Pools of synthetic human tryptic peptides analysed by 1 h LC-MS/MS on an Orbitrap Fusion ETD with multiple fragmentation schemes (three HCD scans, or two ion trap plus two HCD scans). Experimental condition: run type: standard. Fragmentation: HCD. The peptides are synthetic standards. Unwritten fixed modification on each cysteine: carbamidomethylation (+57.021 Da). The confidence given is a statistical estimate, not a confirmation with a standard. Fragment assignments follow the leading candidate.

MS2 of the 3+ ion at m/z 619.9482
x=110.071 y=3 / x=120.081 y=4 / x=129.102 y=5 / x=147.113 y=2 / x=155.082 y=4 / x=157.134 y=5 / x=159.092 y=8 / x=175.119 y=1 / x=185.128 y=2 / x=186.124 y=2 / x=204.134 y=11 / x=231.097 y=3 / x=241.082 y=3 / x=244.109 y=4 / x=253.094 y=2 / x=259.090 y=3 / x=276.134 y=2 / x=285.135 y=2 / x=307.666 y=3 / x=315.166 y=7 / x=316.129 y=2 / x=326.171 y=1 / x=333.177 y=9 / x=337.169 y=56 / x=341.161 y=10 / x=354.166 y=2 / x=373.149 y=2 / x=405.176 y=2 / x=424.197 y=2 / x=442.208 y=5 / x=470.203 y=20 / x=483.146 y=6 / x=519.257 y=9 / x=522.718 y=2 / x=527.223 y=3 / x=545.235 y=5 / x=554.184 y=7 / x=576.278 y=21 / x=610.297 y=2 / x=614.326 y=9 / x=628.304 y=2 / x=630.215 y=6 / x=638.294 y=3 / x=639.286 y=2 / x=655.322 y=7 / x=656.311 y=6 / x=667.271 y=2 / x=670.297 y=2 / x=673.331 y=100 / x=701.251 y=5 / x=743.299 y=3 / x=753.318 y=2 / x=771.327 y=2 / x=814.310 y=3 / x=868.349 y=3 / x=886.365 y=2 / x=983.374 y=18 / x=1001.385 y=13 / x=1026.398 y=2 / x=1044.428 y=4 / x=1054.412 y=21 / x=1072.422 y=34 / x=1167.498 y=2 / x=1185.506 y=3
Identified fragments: y1 = 147.113, y2 = 204.134, y3 = 333.177, y4 = 519.257, y5 = 576.278, y6 = 673.331, y6^2+ = 337.169, b2 = 259.090, b6 = 771.327, b7 = 886.365, b8 = 1001.385, b9 = 1072.422, b10 = 1185.506, b12^2+ = 670.297, y1-18 = 129.102, y2-18 = 186.124, y3-18 = 315.166, y6-18 = 655.322, b2-18 = 241.082, b3-18 = 354.166, b5-18 = 638.294, b6-18 = 753.318, b7-18 = 868.349, b8-18 = 983.374, b9-18 = 1054.412, b10-18 = 1167.498, a2 = 231.097, a9 = 1044.428, PG internal = 155.082, AI-28 internal = 157.134, AI internal = 185.128, GW internal = 244.109, HD internal = 253.094, FH internal = 285.135, WE internal = 316.129, PGW internal = 341.161, GWE internal = 373.149, PGWE internal = 470.203, HDDD internal = 483.146, PGWEG internal = 527.223, imm. H = 110.071, imm. F = 120.081, imm. W = 159.092
Proposed peptides:
- EEIFHDDDAIPGWEGK: 99%
Formula: C83H116N20O29
Monoisotopic mass: 1856.8217 Da
Precursor mass error: +0.6 ppm
Explained intensity: 85%
Bonds covered: 11 of 15